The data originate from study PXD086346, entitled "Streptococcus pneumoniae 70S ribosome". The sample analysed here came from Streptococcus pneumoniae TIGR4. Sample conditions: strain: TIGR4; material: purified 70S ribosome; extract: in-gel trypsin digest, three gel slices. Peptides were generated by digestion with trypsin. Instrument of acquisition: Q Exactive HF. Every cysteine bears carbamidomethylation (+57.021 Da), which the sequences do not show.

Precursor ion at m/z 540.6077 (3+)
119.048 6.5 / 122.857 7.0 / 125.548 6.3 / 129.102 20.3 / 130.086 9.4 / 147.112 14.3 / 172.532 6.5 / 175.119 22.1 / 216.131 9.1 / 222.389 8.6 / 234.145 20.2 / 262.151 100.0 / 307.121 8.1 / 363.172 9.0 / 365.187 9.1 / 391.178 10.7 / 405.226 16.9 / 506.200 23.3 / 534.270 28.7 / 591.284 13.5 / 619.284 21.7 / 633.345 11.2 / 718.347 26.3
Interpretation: KKAEQTDDAVEVMR [highly likely]
Modifications: none; Theoretical neutral mass: 1618.7985 Da; Error: +1.7 ppm; Share of listed intensity explained: 24%; Cleavages seen: 5 of 13; Protein match: DhaL domain-containing protein (SP_0443, A0A0H2UNS2); Species: Streptococcus pneumoniae; Residues the ladder does not order: A3-A9, V12-M13
Peak assignments:
534.270: y4
175.119: y1
129.102: b2++
405.226: y3
633.345: y5